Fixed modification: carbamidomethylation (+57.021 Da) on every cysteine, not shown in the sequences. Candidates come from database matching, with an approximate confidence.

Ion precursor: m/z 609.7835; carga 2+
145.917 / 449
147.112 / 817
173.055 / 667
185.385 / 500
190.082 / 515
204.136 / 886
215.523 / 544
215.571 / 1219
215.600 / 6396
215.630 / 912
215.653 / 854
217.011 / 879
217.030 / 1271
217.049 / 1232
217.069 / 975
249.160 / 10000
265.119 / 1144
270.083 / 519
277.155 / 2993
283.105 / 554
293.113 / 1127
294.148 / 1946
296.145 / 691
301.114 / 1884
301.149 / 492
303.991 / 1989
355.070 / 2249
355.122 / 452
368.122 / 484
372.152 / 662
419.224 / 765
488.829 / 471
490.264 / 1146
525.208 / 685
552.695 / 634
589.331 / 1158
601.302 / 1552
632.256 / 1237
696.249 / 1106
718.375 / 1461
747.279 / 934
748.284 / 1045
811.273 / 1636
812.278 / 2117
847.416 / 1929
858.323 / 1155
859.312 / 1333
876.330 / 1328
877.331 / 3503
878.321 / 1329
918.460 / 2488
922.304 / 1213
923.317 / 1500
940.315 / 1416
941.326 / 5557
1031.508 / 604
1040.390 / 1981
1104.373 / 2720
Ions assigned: 147.11 is y1 +K | 204.14 is y2 +G | 419.22 is y4 +TN | 490.26 is y5 +A | 589.33 is y6 +V | 718.38 is y7 +E | 847.42 is y8 +E | 918.46 is y9 +A | 173.06 is b2 +DG | 301.11 is b3 +Q | 372.15 is b4 +A | 301.15 is y3-NH3 | 283.11 is b3-H2O | 355.12 is b4-NH3
What it could be:
- DGQAEEVATNGK (prob. 0.99)
Molecular formula: C48H79N15O22
Monoisotopic mass: 1217.5524 Da
Precursor error: +0.0 ppm
Explained intensity: 17%
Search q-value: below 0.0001
Precursor neutral mass: 1217.552 Da

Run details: The sample was sourced from Bos taurus. Sample conditions: material: hypothalamic arcuate nucleus. The peptides result from digestion with trypsin. Spectra from Q Exactive HF, fragmentation method HCD.